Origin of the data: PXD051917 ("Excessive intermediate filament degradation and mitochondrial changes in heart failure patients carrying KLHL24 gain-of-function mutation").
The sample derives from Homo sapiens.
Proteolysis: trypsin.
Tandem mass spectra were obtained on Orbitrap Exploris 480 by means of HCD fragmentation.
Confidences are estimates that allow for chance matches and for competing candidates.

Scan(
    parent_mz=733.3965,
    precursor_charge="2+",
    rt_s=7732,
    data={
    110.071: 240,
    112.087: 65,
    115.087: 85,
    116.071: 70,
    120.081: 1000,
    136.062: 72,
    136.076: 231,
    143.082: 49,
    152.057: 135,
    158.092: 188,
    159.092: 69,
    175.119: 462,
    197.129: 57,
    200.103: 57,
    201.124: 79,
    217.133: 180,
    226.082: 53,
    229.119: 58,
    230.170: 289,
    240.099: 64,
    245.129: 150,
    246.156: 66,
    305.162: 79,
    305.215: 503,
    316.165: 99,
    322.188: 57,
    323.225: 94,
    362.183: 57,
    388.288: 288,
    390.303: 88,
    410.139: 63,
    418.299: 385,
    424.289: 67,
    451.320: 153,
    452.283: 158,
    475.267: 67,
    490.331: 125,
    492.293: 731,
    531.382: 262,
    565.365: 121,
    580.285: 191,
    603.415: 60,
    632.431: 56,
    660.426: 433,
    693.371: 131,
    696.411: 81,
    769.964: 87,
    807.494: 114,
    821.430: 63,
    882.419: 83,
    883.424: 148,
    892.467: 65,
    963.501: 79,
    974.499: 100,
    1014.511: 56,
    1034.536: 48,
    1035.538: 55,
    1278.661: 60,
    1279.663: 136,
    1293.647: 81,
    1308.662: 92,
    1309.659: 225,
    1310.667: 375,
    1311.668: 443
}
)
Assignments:
112.087  immonium R-NH3
120.081  immonium F
136.076  immonium Y
158.092  y1-NH3
175.119  y1
305.162  y2-NH3
305.215  cleaved tag
322.188  y2
362.183  y3-NH3
410.139  int(MYD)
424.289  a1
452.283  b1
475.267  y4-NH3
492.293  y4
565.365  b2
696.411  b3
974.499  b5
1014.511  y8
Top hit: (tmtpro)-FLMYDLGFR (very strong)
PTMs: a TMTpro tag on the N-terminus | Calculated monoisotopic mass: 1464.7760 Da | Explained intensity: 39% | Bonds covered: 6 of 8 | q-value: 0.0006 | Source protein: TBC1 domain family member 4 (TBC1D4, O60343) | Location: 1033-1041 | Protein's organism: Homo sapiens | Measured neutral mass: 1464.778 Da
Further peaks fit a co-eluting peptide: (tmtpro)-LLEFNQGK(tmtpro)LPFAAAQIGNSFR (4+), giving b2 531.382, y5 580.285, b3 660.426, y6 693.371, b4 807.494, y7 821.430, y8 892.467, y9 963.501, y10 1034.536, y12 1278.661